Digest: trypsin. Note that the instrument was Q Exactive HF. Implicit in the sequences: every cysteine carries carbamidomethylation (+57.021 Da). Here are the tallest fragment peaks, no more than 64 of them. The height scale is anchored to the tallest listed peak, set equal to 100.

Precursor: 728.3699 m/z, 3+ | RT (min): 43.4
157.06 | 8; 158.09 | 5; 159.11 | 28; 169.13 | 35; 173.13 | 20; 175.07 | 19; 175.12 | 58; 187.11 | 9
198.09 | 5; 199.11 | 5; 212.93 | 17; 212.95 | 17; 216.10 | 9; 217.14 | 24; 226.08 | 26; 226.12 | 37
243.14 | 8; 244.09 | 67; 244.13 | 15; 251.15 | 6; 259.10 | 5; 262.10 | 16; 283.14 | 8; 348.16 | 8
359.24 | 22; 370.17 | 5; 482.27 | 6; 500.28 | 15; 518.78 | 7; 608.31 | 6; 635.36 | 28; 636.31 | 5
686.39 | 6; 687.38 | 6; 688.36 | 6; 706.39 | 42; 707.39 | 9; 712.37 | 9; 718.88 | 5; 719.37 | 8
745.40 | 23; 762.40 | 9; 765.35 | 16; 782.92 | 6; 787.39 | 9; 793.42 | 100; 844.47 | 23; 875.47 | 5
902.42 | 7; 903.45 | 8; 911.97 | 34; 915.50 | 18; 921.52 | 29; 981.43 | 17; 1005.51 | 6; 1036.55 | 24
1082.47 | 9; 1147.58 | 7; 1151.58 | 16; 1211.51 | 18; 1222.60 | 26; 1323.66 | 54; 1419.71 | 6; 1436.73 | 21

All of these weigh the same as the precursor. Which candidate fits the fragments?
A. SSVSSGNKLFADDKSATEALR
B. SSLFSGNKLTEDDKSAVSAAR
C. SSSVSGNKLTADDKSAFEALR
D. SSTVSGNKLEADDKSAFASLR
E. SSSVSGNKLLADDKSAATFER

Best fit: C
b and y ions matched to peaks: 8 for A, 2 for B, 18 for C, 2 for D and 9 for E.

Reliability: very strong
Ion assignments: y1 at 175.12; y3 at 359.24; y5 at 635.36; y6 at 706.39; y7 at 793.42; y8 at 921.52; y9 at 1036.55; y9^2 at 518.78; y10 at 1151.58; y11 at 1222.60; y12 at 1323.66; y13 at 1436.73; y13^2 at 718.88; y14^2 at 782.92; y17^2 at 911.97; b2 at 175.07; b3 at 262.10; b12 at 1147.58; y1-NH3 at 158.09; y13-NH3 at 1419.71; y17-NH3^2 at 903.45; b2-H2O at 157.06; b3-H2O at 244.09; int. SV-CO at 159.11; int. SV at 187.11; int. NK at 243.14; int. DK at 244.13; int. SGN at 259.10; int. AFE at 348.16; y13^2 M+1 at 719.37